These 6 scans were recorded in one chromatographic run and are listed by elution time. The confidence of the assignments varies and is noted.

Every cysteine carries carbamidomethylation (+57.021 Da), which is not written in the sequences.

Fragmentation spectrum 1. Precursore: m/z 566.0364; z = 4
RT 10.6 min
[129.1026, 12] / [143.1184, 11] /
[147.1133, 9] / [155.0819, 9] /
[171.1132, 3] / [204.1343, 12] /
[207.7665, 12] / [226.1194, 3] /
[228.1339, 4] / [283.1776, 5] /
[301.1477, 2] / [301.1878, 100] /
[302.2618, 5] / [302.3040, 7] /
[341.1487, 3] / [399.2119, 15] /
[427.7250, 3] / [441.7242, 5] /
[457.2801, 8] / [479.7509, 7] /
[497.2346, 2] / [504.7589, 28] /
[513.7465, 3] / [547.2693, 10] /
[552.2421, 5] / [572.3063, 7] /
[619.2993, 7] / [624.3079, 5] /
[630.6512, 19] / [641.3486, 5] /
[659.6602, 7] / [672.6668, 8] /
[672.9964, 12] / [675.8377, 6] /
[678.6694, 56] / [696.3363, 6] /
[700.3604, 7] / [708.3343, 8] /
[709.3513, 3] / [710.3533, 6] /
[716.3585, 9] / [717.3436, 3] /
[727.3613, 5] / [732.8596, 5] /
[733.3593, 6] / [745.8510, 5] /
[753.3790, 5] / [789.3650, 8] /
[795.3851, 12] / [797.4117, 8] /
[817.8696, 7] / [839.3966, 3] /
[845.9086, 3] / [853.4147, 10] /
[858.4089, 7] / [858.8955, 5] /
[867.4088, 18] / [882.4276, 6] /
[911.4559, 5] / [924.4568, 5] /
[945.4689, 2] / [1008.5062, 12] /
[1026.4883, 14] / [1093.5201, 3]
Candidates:
  GGLGSP[+15.9949]GPKGDKGEPGGPGADGVPGK (prob. 60%)
Measured neutral mass: 2260.116 Da
Peak assignments:
129.1026: y1-H2O
143.1184: int(GL-CO)
147.1133: y1
155.0819: int(GP)
171.1132: int(GL)
204.1343: y2
226.1194: int(PGA)
228.1339: b3
283.1776: y3-H2O
301.1878: y3
341.1487: int(GEPG)
399.2119: y9 2+
427.7250: y10 2+
457.2801: y5
497.2346: int(PGADGV)
504.7589: y12 2+
572.3063: y6
630.6512: y21 3+
659.6602: y22 3+
675.8377: b15 2+
678.6694: y23 3+
700.3604: y8
710.3533: y16-H2O 2+
716.3585: y24 3+
732.8596: b17 2+
733.3593: b17 2+ M+1
797.4117: y9
911.4559: y11
945.4689: y21 2+
1008.5062: y12

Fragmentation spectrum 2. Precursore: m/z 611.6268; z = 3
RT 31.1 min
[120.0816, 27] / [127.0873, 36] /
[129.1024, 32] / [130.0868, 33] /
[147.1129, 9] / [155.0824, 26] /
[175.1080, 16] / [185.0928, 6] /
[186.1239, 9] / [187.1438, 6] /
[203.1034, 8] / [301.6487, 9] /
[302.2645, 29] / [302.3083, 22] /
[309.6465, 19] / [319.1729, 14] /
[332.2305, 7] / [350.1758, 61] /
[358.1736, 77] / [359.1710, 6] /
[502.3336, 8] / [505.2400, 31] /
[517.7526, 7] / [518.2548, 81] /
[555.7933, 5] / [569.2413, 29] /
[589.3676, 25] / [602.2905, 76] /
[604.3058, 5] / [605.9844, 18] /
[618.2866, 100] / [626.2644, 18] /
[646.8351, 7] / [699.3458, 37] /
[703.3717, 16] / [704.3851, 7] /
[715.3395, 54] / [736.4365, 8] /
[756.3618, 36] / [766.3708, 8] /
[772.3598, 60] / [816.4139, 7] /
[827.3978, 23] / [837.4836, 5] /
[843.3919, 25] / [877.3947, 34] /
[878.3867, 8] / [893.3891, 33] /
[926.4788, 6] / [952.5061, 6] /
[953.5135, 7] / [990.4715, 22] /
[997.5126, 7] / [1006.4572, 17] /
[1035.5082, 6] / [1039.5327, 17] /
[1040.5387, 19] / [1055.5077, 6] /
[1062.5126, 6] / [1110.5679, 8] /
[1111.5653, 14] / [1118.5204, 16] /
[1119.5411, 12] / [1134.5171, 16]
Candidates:
  GPP[+15.9949]GPM[+15.9949]GPP[+15.9949]GLAGPPGESGR (prob. 30%)
  GPP[+15.9949]GPM[+15.9949]GPPGLAGPP[+15.9949]GESGR (prob. 15%)
  GPP[+15.9949]GP[+15.9949]MGPP[+15.9949]GLAGPPGESGR (prob. 15%)
  GPP[+15.9949]GP[+15.9949]MGPPGLAGPP[+15.9949]GESGR (prob. 5%)
Measured neutral mass: 1831.859 Da
Peak assignments (first sequence):
127.0873: a2
155.0824: b2
301.6487: y6 2+
319.1729: y3
350.1758: y7 2+
505.2400: y5
569.2413: b6
602.2905: y6
604.3058: y13 2+
626.2644: b7
699.3458: y7
756.3618: y8
772.3598: b9-CH4SO
827.3978: y9
893.3891: b10
997.5126: y11
1006.4572: b11
1110.5679: y12
1134.5171: b13

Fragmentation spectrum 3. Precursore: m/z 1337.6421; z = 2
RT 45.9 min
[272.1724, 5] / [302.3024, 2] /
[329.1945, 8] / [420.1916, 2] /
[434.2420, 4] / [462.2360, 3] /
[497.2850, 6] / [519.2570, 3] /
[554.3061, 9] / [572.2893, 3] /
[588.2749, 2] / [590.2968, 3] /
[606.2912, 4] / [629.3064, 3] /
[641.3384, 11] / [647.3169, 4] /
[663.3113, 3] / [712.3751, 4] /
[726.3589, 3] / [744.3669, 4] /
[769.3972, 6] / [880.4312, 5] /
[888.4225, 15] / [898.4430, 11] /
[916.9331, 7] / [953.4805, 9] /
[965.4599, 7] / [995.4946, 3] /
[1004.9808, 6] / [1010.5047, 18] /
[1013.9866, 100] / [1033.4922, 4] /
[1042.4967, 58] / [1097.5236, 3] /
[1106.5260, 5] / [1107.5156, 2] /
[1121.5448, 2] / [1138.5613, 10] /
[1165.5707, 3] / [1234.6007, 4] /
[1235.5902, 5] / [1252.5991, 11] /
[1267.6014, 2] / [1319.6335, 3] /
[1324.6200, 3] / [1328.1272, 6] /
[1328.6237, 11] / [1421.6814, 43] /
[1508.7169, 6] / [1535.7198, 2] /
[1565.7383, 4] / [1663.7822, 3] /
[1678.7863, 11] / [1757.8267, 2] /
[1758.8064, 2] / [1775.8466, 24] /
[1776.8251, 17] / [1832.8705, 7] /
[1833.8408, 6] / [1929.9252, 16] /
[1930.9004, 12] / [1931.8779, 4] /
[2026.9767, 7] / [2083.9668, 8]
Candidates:
  GFTGLQ[+0.9840]GLPGPPGPSGDQGASGPAGPSGPR (prob. 60%)
  GFTGLQGLPGPPGPSGDQGASGPAGPSGPR with an M+1 precursor (prob. 5%)
Measured neutral mass: 2673.270 Da
Peak assignments (first sequence):
272.1724: y2
329.1945: y3
641.3384: y7
953.4805: y11
1010.5047: y12
1121.5448: y13-NH3
1138.5613: y13

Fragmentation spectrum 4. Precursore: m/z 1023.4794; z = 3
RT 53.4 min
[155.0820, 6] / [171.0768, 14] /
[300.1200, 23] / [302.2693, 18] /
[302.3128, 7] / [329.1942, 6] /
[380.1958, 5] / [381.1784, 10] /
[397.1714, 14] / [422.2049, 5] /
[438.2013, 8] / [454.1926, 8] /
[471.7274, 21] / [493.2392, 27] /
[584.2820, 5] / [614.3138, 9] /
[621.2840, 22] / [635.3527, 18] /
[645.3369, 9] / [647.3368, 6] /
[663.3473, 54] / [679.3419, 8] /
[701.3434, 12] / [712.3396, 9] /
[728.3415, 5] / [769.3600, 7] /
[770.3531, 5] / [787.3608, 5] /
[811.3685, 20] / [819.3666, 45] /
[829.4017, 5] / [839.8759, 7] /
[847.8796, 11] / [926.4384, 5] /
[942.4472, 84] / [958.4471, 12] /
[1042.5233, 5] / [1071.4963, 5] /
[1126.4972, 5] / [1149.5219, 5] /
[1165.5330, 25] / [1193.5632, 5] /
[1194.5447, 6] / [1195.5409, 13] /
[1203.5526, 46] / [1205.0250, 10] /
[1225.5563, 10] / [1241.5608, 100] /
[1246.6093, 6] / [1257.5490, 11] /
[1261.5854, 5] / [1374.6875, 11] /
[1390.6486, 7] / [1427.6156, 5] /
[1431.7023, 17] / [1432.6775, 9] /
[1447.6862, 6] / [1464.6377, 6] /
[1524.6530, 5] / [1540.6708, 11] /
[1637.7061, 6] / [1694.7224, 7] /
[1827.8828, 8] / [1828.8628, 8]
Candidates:
  GLP[+15.9949]GPPGAPGPQGFQGPP[+15.9949]GEP[+15.9949]GEP[+15.9949]GASGPMGPR (prob. 20%)
  GLPGPP[+15.9949]GAPGPQGFQGPP[+15.9949]GEP[+15.9949]GEP[+15.9949]GASGPMGPR (prob. 20%)
Measured neutral mass: 3067.416 Da
Peak assignments (first sequence):
155.0820: int(GP)
171.0768: int(P[+15.9949]G)
300.1200: int(P[+15.9949]GE)
329.1942: y3
380.1958: int(PGPQ)
397.1714: int(PP[+15.9949]GE)
422.2049: int(P[+15.9949]GPPG)
471.7274: y10 2+
493.2392: int(P[+15.9949]GPPGA)
584.2820: int(PGPQGF)
614.3138: y6
621.2840: y13 2+
635.3527: a8
645.3369: b8-H2O
663.3473: b8
701.3434: y7
819.3666: y17 2+
829.4017: y9
847.8796: y18 2+
942.4472: y10
1042.5233: b12
1071.4963: y11
1126.4972: y23 2+
1194.5447: y25-H2O 2+
1203.5526: y25 2+
1241.5608: y13
1246.6093: b14
1374.6875: b15
1427.6156: y15
1431.7023: b16
1540.6708: y16
1637.7061: y17
1694.7224: y18
1827.8828: b20

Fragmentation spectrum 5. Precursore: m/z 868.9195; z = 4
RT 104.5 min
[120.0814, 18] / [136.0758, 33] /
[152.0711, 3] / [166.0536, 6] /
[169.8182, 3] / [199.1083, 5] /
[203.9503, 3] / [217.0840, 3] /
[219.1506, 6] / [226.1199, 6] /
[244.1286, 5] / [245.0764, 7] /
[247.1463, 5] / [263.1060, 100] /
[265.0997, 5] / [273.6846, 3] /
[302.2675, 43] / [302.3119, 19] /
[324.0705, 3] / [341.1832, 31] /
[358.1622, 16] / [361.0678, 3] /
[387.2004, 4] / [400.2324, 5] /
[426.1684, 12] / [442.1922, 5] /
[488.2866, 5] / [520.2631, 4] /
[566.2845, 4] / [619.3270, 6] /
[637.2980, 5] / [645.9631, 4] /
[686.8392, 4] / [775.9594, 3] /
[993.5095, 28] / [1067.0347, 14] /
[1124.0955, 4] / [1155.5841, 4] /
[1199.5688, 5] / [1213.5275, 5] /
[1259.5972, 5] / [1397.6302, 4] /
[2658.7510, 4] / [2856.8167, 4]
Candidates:
  VFLQMPSEQAAGLYAGQYVHSSFSGYLLYPM[+15.9949] with an M+2 precursor (prob. 55%)
Measured neutral mass: 3471.649 Da (M+2 peak)
Peak assignments:
120.0814: immonium F
136.0758: immonium Y
166.0536: y1
199.1083: y2-CH4SO
217.0840: int(SE)
219.1506: a2
247.1463: b2
263.1060: y2
426.1684: y3
442.1922: int(PSEQ)
488.2866: b4
619.3270: b5
1259.5972: b12

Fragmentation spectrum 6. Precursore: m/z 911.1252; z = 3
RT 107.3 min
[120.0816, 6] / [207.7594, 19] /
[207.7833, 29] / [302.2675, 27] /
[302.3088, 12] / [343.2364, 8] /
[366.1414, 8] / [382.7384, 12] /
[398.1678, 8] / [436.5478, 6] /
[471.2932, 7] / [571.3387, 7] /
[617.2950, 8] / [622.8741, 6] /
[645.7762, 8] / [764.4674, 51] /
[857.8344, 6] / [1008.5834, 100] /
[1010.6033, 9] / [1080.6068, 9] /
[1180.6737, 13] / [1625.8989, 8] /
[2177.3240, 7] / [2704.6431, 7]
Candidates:
  N[+0.9840]GGPAYEMPAFTAELTAPFPPVGAPVK with an M+1 precursor (prob. 60%)
Measured neutral mass: 2730.354 Da (M+1 peak)
Peak assignments:
120.0816: immonium F
343.2364: y3
382.7384: y8 2+
398.1678: b5
471.2932: y5
617.2950: int(PAFTAE)
764.4674: y8
1008.5834: y10
1180.6737: y12

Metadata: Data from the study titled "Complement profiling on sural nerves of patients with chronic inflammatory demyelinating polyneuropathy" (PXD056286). Sample source (organism): Homo sapiens. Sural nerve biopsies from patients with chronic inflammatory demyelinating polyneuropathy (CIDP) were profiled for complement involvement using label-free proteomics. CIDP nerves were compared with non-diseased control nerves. Sample details: material: sural nerve. Enzyme: trypsin. Acquisition: HCD on Q Exactive HF.